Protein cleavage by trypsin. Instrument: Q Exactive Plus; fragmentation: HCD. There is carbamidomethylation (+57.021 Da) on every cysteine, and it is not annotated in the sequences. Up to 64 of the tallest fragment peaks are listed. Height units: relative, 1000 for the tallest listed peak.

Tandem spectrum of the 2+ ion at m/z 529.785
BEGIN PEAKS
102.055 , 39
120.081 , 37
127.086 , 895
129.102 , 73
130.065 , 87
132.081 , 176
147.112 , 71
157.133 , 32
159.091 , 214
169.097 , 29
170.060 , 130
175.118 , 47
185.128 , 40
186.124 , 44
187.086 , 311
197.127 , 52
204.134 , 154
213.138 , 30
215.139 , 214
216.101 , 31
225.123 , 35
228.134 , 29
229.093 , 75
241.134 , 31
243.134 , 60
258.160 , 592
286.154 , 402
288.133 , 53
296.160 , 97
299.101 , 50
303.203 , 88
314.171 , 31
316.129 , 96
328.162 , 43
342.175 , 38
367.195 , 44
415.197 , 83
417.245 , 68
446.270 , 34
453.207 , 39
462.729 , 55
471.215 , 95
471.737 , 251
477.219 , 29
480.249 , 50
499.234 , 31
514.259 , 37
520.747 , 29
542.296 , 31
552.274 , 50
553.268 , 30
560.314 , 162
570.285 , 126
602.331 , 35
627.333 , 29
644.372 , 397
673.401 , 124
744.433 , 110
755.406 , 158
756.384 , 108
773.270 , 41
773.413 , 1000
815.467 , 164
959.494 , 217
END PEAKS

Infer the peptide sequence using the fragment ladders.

Precursor m/z 529.785 at 2+ works out to 1057.555 Da neutral mass.

In the y series, reading runs from the C-terminus and begins at water plus a proton (19.018):
y1 147.112: +128.094 = K
y2 204.134: +57.022 = G
y3 303.203: +99.069 = V
y4 417.245: +114.042 = N
y6 644.372: +227.127 = a gap that fits A + R, or L/I + N, or Q + V (order open)
y7 773.413: +129.041 = E
y8 959.494: +186.081 = W
Final y -> MH+: 99.07 = V

From the N-terminus, the b series, with one proton (1.007) as its origin:
b2 286.154: +285.147 = a gap that fits E + R, or V + W (order open)
b3 415.197: +129.043 = E

The steps fix VWE(227.127 Da)NVGK, where a mass stands for residues that they leave open.

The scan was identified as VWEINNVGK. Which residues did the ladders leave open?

- IN: calculated 227.127, observed 227.127
The peptide's calculated mass is 1057.556 Da.

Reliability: very high, 99%
Assigned peaks:
| m/z | ion |
|---|---|
| 773.413 | y7 |
| 258.160 | a2 |
| 286.154 | b2 |
| 644.372 | y6 |
| 471.737 | y8-NH3^2+ |
| 959.494 | y8 |
| 159.091 | imm(W) |
| 215.139 | internal EI-CO |
| 755.406 | y7-H2O |
| 204.134 | y2 |
| 756.384 | y7-NH3 |
| 316.129 | internal WE |
| 471.215 | internal EINN |
| 303.203 | y3 |
| 415.197 | b3 |
| 229.093 | internal NN |
| 129.102 | y1-H2O |
| 147.112 | y1 |
| 417.245 | y4 |
| 243.134 | internal EI |
| 288.133 | internal WE-CO |
| 480.249 | y8^2+ |
| 186.124 | y2-H2O |
| 328.162 | internal NNV |
| 102.055 | imm(E) |
| 342.175 | internal INN |
| 514.259 | y5-NH3 |
| 225.123 | internal EI-H2O |
| 228.134 | internal IN |